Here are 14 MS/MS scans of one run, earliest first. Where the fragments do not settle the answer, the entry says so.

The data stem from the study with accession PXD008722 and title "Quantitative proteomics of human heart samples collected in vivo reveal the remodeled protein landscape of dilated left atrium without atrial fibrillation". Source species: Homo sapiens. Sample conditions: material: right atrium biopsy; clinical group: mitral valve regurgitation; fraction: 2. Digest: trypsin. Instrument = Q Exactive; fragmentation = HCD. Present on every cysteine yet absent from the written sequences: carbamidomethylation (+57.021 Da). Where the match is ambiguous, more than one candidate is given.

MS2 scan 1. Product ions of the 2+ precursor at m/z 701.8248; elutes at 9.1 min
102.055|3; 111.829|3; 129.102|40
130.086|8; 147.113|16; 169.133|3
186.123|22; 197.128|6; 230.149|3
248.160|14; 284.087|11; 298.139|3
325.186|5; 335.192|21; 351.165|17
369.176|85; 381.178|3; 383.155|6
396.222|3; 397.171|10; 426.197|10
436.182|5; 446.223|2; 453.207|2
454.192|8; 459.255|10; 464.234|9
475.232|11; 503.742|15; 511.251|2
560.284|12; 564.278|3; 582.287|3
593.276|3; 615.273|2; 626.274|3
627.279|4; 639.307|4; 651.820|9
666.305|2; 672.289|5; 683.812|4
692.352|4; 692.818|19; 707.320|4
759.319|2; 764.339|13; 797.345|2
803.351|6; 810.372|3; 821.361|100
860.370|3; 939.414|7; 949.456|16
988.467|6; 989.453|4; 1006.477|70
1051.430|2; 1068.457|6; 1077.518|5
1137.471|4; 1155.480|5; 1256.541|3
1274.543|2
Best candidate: AD[Dehydrated]DLGKGGNEESTK (low, 50%); ADD[Dehydrated]LGKGGNEESTK (low, 40%)
Fragment annotation, assuming the first:
147.11 → y1 +K
248.16 → y2 +T
335.19 → y3 +S
464.23 → y4 +E
593.28 → y5 +E
707.32 → y6 +N
764.34 → y7 +G
821.36 → y8 +G
949.46 → y9 +K
475.23 → y9^2+
1006.48 → y10 +G
503.74 → y10^2+
560.28 → y11^2+ +L
666.31 → y13^2+ +D[Dehydrated]D
284.09 → b3 +AD[Dehydrated]D
397.17 → b4 +L
454.19 → b5 +G
582.29 → b6 +K
639.31 → b7 +G
810.37 → b9 +GN
939.41 → b10 +E
1068.46 → b11 +E
1155.48 → b12 +S
1256.54 → b13 +T
129.10 → y1-18
130.09 → y1-17
230.15 → y2-18
446.22 → y4-18
803.35 → y8-18
988.47 → y10-18
989.45 → y10-17
436.18 → b5-18
564.28 → b6-18
1051.43 → b11-17
1137.47 → b12-18
369.18 → a4
426.20 → a5
692.82 → precursor-18^2+
186.12 → internal GK
383.16 → internal D[Dehydrated]DLG
102.06 → imm(E)

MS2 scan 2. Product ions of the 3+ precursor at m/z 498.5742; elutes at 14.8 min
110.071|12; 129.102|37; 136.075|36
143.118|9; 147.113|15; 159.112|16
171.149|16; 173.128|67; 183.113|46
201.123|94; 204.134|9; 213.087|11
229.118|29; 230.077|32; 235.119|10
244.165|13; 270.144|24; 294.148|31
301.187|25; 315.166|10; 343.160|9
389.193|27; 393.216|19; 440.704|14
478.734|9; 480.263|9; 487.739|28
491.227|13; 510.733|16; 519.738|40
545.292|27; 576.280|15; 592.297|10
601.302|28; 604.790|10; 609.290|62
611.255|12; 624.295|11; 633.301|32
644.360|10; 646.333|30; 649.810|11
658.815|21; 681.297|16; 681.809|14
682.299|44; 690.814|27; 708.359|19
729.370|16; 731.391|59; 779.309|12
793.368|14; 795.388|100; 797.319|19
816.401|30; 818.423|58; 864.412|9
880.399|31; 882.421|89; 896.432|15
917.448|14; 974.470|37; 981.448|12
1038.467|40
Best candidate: LN[Deamidated]GGLGTSM[Oxidation]GCKGPK (high, 99%)
Fragment annotation:
147.11 → y1 +K
244.17 → y2 +P
301.19 → y3 +G
646.33 → y6 +GCK
793.37 → y7 +M[Oxidation]
880.40 → y8 +S
440.70 → y8^2+
981.45 → y9 +T
491.23 → y9^2+
1038.47 → y10 +G
519.74 → y10^2+
576.28 → y11^2+ +L
604.79 → y12^2+ +G
633.30 → y13^2+ +G
690.81 → y14^2+ +N[Deamidated]
229.12 → b2 +LN[Deamidated]
343.16 → b4 +GG
129.10 → y1-18
729.37 → y7-64
816.40 → y8-64
917.45 → y9-64
974.47 → y10-64
487.74 → y10-64^2+
510.73 → y10-18^2+
601.30 → y13-64^2+
624.30 → y13-18^2+
658.82 → y14-64^2+
681.81 → y14-18^2+
682.30 → y14-17^2+
201.12 → a2
315.17 → a4
230.08 → internal N[Deamidated]GG

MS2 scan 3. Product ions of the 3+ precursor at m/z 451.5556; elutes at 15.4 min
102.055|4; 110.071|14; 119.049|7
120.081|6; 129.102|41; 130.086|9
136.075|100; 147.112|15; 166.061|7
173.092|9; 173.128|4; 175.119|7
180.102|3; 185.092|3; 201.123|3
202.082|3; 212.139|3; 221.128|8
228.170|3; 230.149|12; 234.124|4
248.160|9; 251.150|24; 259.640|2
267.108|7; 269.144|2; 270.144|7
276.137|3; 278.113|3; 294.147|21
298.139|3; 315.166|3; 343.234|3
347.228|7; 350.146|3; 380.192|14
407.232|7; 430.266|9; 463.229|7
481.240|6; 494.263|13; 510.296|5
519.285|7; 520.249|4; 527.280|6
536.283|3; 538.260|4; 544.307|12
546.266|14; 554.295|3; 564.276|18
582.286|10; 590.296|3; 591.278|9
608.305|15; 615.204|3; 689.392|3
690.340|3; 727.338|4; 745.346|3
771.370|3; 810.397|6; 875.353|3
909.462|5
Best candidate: IHETTYNSIM[Oxidation]K (high, 99%)
Fragment annotation:
147.11 → y1 +K
294.15 → y2 +M[Oxidation]
407.23 → y3 +I
494.26 → y4 +S
608.31 → y5 +N
771.37 → y6 +Y
251.15 → b2 +IH
380.19 → b3 +E
481.24 → b4 +T
582.29 → b5 +T
745.35 → b6 +Y
129.10 → y1-18
130.09 → y1-17
230.15 → y2-64
276.14 → y2-18
343.23 → y3-64
430.27 → y4-64
544.31 → y5-64
590.30 → y5-18
591.28 → y5-17
909.46 → y8-64
463.23 → b4-18
564.28 → b5-18
727.34 → b6-18
554.30 → a5
173.13 → internal SI-28
201.12 → internal SI
202.08 → internal NS
267.11 → internal HE
278.11 → internal YN
315.17 → internal NSI
102.06 → imm(E)
110.07 → imm(H)
136.08 → imm(Y)

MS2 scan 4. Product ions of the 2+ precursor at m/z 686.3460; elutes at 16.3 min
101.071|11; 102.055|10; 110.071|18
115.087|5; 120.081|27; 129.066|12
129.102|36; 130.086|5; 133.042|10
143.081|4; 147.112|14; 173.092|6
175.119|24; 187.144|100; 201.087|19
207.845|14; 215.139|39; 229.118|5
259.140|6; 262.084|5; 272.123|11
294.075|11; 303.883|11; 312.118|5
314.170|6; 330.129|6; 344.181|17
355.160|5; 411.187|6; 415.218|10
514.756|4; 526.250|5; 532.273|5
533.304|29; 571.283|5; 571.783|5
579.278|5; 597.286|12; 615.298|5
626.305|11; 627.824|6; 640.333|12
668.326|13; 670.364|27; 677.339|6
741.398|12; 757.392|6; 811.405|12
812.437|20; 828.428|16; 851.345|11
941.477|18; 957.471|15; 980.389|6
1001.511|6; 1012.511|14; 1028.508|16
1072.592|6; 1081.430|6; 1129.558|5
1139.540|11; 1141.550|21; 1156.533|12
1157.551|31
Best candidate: TIEAEAAH[Oxidation]GTVTR (low, 40%)
Fragment annotation:
175.12 → y1 +R
533.30 → y5
757.39 → y7 +AH[Oxidation]
828.43 → y8 +A
957.47 → y9 +E
1028.51 → y10 +A
514.76 → y10^2+
1157.55 → y11 +E
579.28 → y11^2+
215.14 → b2 +TI
344.18 → b3 +E
415.22 → b4 +A
615.30 → b6 +EA
259.14 → y2-17
811.41 → y8-17
1139.54 → y11-18
526.25 → b5-18
597.29 → b6-18
668.33 → b7-18
411.19 → b8-18^2+
187.14 → a2
677.34 → precursor-18^2+
115.09 → internal AA-28
143.08 → internal AA
173.09 → internal EA-28
201.09 → internal EA
272.12 → internal AEA
312.12 → internal EAE-18
314.17 → internal IEA
330.13 → internal EAE
102.06 → imm(E)
110.07 → imm(H)

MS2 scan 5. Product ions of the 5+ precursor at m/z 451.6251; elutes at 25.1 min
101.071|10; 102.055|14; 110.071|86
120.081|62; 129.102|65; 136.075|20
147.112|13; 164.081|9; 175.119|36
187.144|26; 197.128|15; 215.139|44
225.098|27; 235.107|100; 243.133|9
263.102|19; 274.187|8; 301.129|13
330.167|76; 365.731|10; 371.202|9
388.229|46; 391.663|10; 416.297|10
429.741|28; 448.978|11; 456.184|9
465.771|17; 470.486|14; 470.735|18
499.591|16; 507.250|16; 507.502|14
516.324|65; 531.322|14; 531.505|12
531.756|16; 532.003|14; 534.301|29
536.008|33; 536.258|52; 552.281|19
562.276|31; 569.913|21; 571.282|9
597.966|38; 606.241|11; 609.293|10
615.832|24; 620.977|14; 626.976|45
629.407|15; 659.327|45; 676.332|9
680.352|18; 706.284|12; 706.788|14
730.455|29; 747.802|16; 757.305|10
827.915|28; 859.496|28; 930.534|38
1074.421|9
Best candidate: LN[Deamidated]FSHGTHEYHAETIKNVR (fairly high, 95%)
Fragment annotation:
175.12 → y1 +R
274.19 → y2 +V
388.23 → y3 +N
516.32 → y4 +K
629.41 → y5 +I
730.46 → y6 +T
365.73 → y6^2+
859.50 → y7 +E
930.53 → y8 +A
465.77 → y8^2+
534.30 → y9^2+ +H
615.83 → y10^2+ +Y
680.35 → y11^2+ +E
499.59 → y12^3+ +H
827.92 → y14^2+ +GT
552.28 → y14^3+
597.97 → y15^3+ +H
626.98 → y16^3+ +S
371.20 → y3-17
187.14 → internal TI-28
197.13 → internal TI-18
215.14 → internal TI
225.10 → internal SH
235.11 → internal FS
263.10 → internal N[Deamidated]F
301.13 → internal YH
102.06 → imm(E)
110.07 → imm(H)
120.08 → imm(F)
136.08 → imm(Y)

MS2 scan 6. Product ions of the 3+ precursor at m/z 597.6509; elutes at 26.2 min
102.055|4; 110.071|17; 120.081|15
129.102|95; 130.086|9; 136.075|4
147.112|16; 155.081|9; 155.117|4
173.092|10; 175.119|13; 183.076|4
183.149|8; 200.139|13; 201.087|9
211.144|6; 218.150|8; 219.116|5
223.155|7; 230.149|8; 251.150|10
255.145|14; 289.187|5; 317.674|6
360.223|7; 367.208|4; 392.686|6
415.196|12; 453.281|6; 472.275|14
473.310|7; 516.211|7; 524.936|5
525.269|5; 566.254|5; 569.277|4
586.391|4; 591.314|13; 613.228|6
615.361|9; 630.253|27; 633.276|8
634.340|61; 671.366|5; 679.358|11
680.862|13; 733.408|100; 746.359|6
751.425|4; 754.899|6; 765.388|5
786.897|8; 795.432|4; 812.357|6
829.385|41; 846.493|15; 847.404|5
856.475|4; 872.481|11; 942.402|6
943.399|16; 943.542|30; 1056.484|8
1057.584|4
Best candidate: EATKWSSKGNDIIAAAK as its M+1 isotope (high, 99%)
Fragment annotation:
147.11 → y1 +K
218.15 → y2 +A
289.19 → y3 +A
360.22 → y4 +A
473.31 → y5 +I
586.39 → y6 +I
872.48 → y9 +GND
680.86 → y13^2+
795.43 → y15^2+ +TK
201.09 → b2 +EA
786.90 → b15^2+
129.10 → y1-18
130.09 → y1-17
200.14 → y2-18
183.08 → b2-18
102.06 → a1
173.09 → a2
591.31 → precursor-18^3+

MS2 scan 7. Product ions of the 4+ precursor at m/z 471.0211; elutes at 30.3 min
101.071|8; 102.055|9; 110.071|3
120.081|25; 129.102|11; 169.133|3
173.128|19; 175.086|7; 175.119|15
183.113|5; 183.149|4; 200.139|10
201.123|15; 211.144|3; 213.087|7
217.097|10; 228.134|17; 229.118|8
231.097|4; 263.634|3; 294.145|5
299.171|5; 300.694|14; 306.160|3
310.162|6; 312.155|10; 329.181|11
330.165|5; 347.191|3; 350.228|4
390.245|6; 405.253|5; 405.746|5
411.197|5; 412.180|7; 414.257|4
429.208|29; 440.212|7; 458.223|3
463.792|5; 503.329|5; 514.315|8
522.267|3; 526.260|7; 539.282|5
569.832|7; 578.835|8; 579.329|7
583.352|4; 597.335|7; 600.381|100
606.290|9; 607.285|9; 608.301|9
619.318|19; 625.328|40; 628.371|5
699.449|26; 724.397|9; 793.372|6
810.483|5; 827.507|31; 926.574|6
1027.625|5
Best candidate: KENGPVVETVQVPLSKR as its M+1 isotope (high, 99%)
Fragment annotation:
175.12 → y1 +R
390.25 → y3 +SK
503.33 → y4 +L
600.38 → y5 +P
300.69 → y5^2+
699.45 → y6 +V
350.23 → y6^2+
827.51 → y7 +Q
414.26 → y7^2+
926.57 → y8 +V
463.79 → y8^2+
1027.63 → y9 +T
514.32 → y9^2+
578.84 → y10^2+ +E
628.37 → y11^2+ +V
429.21 → b4
526.26 → b5 +P
263.63 → b5^2+
625.33 → b6 +V
724.40 → b7 +V
583.35 → y5-17
810.48 → y7-17
405.25 → y7-18^2+
405.75 → y7-17^2+
569.83 → y10-18^2+
411.20 → b4-18
412.18 → b4-17
608.30 → b6-17
597.34 → a6
173.13 → internal TV-28
183.11 → internal TV-18
183.15 → internal PL-28
200.14 → internal VQ-28
201.12 → internal TV
211.14 → internal PL
213.09 → internal ET-18
228.13 → internal VQ
229.12 → internal VE
231.10 → internal ET
312.16 → internal VET-18
329.18 → internal TVQ
330.17 → internal VET
458.22 → internal ETVQ
101.07 → imm(Q)
102.06 → imm(E)

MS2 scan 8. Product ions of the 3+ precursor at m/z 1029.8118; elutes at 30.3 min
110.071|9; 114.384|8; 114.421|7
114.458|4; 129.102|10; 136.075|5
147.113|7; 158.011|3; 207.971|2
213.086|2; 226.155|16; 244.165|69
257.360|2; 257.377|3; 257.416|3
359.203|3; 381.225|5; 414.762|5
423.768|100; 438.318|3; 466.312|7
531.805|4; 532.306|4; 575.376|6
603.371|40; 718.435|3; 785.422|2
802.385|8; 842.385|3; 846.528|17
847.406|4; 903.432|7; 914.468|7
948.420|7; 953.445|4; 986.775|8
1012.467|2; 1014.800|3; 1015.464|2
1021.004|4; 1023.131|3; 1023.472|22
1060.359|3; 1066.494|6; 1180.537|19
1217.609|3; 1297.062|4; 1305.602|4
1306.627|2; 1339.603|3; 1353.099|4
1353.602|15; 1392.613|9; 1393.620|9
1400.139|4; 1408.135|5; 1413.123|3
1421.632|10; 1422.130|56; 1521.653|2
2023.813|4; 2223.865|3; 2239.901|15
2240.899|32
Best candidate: RVSVCAETYNPDEEEEDTDPRVIHPK as its M+2 isotope (fairly high, 90%)
Fragment annotation:
147.11 → y1 +K
244.17 → y2 +P
381.23 → y3 +H
846.53 → y7
423.77 → y7^2+
531.81 → y9^2+ +TD
847.41 → y14^2+
953.45 → y16^2+ +PD
802.39 → b7
903.43 → b8 +T
1066.49 → b9 +Y
1180.54 → b10 +N
1392.61 → b12 +PD
1521.65 → b13 +E
2023.81 → b17
2239.90 → b19 +TD
1353.10 → b23^2+
1421.63 → b24^2+ +H
129.10 → y1-18
226.16 → y2-18
1413.12 → b24-17^2+
1023.13 → precursor-18^3+
1023.47 → precursor-17^3+
213.09 → internal PD
466.31 → internal PRVI
603.37 → internal PRVIH
110.07 → imm(H)
136.08 → imm(Y)
532.31 → y9^2+ isotope
1353.60 → b23^2+ isotope
1393.62 → b12 isotope
1422.13 → b24^2+ isotope
2240.90 → b19 isotope

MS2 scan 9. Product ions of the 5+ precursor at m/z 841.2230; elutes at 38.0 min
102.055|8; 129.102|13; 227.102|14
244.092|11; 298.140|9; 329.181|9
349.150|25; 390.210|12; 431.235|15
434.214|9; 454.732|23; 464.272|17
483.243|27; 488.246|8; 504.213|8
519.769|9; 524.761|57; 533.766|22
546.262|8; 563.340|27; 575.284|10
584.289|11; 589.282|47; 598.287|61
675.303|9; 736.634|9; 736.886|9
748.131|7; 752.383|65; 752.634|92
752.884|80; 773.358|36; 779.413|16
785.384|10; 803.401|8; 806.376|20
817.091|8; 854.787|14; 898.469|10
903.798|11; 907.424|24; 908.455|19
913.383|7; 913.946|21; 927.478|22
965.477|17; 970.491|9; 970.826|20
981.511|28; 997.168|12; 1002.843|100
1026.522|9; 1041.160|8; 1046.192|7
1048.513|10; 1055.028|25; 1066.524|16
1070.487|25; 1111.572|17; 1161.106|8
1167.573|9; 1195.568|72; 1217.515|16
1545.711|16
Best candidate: ARVHVSEEGTEPEAM[Oxidation]LQVLGPKPALPAGTEDTAKEDAANR as its M+1 isotope (fairly high, 95%)
Fragment annotation:
431.24 → y4
546.26 → y5 +D
675.30 → y6 +E
803.40 → y7 +K
488.25 → y9^2+ +TA
1545.71 → y15
773.36 → y15^2+
913.95 → y18^2+ +PAL
1026.52 → y20^2+ +PK
1055.03 → y21^2+ +G
1111.57 → y22^2+ +L
1161.11 → y23^2+ +V
817.09 → y24^3+ +Q
854.79 → y25^3+ +L
903.80 → y26^3+ +M[Oxidation]
927.48 → y27^3+ +A
970.49 → y28^3+ +E
1002.84 → y29^3+ +P
464.27 → b4
563.34 → b5 +V
779.41 → b7 +SE
390.21 → b7^2+
908.46 → b8 +E
454.73 → b8^2+
965.48 → b9 +G
483.24 → b9^2+
1066.52 → b10 +T
533.77 → b10^2+
1195.57 → b11 +E
598.29 → b11^2+
785.38 → y7-18
1048.51 → b10-18
524.76 → b10-18^2+
589.28 → b11-18^2+
1167.57 → a11
227.10 → internal EP
298.14 → internal PEA
329.18 → internal AKE
102.06 → imm(E)
970.83 → y28^3+ isotope

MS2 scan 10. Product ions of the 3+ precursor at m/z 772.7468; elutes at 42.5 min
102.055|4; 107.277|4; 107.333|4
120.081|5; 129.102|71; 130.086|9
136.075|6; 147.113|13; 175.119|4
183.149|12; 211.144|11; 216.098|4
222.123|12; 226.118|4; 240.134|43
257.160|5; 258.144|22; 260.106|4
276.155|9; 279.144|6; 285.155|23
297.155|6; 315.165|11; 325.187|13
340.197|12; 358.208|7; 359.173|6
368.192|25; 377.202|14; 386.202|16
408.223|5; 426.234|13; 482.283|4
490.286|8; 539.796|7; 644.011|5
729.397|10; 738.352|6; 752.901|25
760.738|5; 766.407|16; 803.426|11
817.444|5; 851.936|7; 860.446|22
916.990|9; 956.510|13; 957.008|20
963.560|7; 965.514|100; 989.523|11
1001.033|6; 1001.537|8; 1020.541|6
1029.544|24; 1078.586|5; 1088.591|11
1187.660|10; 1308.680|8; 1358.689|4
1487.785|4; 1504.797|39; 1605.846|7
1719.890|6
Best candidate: EKGAPLNTPVTEDRFGILTEK as its M+1 isotope (high, 99%)
Fragment annotation:
147.11 → y1 +K
276.16 → y2 +E
377.20 → y3 +T
490.29 → y4 +L
963.56 → y8
482.28 → y8^2+
1078.59 → y9 +D
539.80 → y9^2+
1308.68 → y11 +TE
1504.80 → y13 +PV
752.90 → y13^2+
1605.85 → y14 +T
803.43 → y14^2+
1719.89 → y15 +N
860.45 → y15^2+
916.99 → y16^2+ +L
965.51 → y17^2+ +P
1001.03 → y18^2+ +A
1029.54 → y19^2+ +G
729.40 → y20^3+ +K
258.14 → b2 +EK
315.17 → b3 +G
386.20 → b4 +A
1020.54 → b19^2+
129.10 → y1-18
130.09 → y1-17
851.94 → y15-17^2+
956.51 → y17-18^2+
957.01 → y17-17^2+
240.13 → b2-18
297.16 → b3-18
368.19 → b4-18
102.06 → a1
358.21 → a4
766.41 → precursor-18^3+
183.15 → internal PL-28
211.14 → internal PL
216.10 → internal NT
226.12 → internal GAP
257.16 → internal KGA
325.19 → internal PLN
426.23 → internal PLNT
120.08 → imm(F)
1001.54 → y18^2+ isotope

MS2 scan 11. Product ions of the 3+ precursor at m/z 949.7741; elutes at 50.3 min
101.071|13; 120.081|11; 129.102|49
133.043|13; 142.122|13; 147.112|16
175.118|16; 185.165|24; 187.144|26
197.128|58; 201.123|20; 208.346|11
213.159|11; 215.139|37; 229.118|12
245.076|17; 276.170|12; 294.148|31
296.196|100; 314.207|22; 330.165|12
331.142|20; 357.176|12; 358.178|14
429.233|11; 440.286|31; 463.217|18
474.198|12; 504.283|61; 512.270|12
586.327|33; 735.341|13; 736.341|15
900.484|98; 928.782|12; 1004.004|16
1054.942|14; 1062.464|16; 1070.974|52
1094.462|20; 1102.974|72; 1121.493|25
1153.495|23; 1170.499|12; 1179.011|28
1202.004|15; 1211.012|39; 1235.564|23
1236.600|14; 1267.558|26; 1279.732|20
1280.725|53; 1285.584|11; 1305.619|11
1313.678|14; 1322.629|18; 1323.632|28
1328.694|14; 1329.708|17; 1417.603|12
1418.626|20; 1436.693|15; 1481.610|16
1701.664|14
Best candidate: LTVIDTPGFGDHINNENCW[Dioxidation]QPIM[Oxidation]K (very low, 35%)
Fragment annotation:
147.11 → y1 +K
294.15 → y2 +M[Oxidation]
504.28 → y4 +PI
1481.61 → y11
1102.97 → y18^2+
1153.50 → y19^2+ +T
1211.01 → y20^2+ +D
1267.56 → y21^2+ +I
215.14 → b2 +LT
314.21 → b3 +V
129.10 → y1-18
440.29 → y4-64
1417.60 → y11-64
1070.97 → y18-64^2+
1094.46 → y18-17^2+
1121.49 → y19-64^2+
1179.01 → y20-64^2+
1202.00 → y20-18^2+
197.13 → b2-18
296.20 → b3-18
187.14 → a2
330.17 → internal IDT
358.18 → internal PIM[Oxidation]
429.23 → internal TVID
474.20 → internal PGFGD
101.07 → imm(Q)
120.08 → imm(F)
133.04 → imm(C(cam))

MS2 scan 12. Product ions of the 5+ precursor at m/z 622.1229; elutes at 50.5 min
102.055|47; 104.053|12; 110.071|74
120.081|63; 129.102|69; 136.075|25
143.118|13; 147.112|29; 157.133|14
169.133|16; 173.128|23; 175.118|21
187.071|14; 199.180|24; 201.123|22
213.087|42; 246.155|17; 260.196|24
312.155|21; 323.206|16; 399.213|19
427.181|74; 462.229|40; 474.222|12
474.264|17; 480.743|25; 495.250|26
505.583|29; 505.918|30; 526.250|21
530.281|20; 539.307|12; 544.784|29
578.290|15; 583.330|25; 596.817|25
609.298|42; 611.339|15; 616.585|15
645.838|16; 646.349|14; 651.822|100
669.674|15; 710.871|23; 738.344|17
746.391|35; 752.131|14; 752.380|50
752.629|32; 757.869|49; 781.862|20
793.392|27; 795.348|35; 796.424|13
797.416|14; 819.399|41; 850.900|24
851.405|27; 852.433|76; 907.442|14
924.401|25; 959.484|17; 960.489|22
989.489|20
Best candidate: VPDVDIRGPKVDIDAPDVDVHGPDWHLK as its M+2 isotope (high, 98%)
Fragment annotation:
147.11 → y1 +K
260.20 → y2 +L
583.33 → y4 +WH
852.43 → y7 +GPD
989.49 → y8 +H
495.25 → y8^2+
544.78 → y9^2+ +V
757.87 → y13^2+
505.58 → y13^3+
793.39 → y14^2+ +A
850.90 → y15^2+ +D
907.44 → y16^2+ +I
312.16 → b3 +VPD
526.25 → b5 +VD
539.31 → b10^2+
646.35 → b12^2+ +VD
129.10 → y1-18
169.13 → a2
427.18 → internal PDVD
110.07 → imm(H)
505.92 → y13^3+ isotope
851.41 → y15^2+ isotope

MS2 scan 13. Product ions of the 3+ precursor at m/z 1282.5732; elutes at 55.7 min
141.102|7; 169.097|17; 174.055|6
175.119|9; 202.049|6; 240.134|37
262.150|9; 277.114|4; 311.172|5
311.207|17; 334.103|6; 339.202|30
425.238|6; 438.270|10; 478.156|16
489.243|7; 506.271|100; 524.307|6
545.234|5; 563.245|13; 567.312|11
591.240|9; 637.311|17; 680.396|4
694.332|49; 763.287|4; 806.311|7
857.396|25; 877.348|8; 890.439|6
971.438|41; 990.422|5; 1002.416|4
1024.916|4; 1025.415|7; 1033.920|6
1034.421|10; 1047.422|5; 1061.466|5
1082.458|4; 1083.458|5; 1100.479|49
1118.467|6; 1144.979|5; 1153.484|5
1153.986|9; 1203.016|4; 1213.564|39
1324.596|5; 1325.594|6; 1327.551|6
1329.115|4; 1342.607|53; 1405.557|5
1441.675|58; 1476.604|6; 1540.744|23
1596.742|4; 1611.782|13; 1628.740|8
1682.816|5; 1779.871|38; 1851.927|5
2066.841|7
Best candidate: GSDW[Dioxidation]LGDQDAIHYM[Oxidation]TEQAPAAVVELENYGMPFSR (fairly high, 85%)
Fragment annotation:
175.12 → y1 +R
262.15 → y2 +S
506.27 → y4 +PF
637.31 → y5 +M
694.33 → y6 +G
857.40 → y7 +Y
971.44 → y8 +N
1100.48 → y9 +E
1213.56 → y10 +L
1342.61 → y11 +E
1441.68 → y12 +V
1540.74 → y13 +V
1611.78 → y14 +A
1682.82 → y15 +A
1779.87 → y16 +P
890.44 → y16^2+
478.16 → b4
591.24 → b5 +L
763.29 → b7 +GD
1327.55 → b12
2066.84 → b18
1033.92 → b18^2+
1153.48 → b21^2+ +PAA
1203.02 → b22^2+ +V
489.24 → y4-17
1083.46 → y9-17
1324.60 → y11-18
1024.92 → b18-18^2+
1025.42 → b18-17^2+
1144.98 → b21-17^2+
563.25 → a5
141.10 → internal AP-28
169.10 → internal AP
240.13 → internal APA
311.17 → internal APAA
334.10 → internal DW[Dioxidation]
339.20 → internal PAAV
438.27 → internal PAAVV
567.31 → internal PAAVVE
1034.42 → b18^2+ isotope
1153.99 → b21^2+ isotope
1325.59 → y11-18 isotope

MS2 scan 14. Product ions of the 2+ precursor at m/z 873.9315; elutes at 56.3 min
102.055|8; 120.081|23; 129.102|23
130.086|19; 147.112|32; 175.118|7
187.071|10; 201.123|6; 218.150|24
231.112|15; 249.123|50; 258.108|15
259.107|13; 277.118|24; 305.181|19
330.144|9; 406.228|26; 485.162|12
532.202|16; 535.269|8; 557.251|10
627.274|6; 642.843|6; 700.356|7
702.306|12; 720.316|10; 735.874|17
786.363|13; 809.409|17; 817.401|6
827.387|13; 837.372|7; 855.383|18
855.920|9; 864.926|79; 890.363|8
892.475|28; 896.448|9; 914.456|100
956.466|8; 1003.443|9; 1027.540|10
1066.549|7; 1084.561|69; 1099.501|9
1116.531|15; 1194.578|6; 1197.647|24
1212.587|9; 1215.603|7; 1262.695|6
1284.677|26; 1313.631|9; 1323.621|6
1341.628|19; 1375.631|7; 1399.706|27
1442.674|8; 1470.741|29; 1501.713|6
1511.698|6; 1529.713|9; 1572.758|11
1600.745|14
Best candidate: unidentified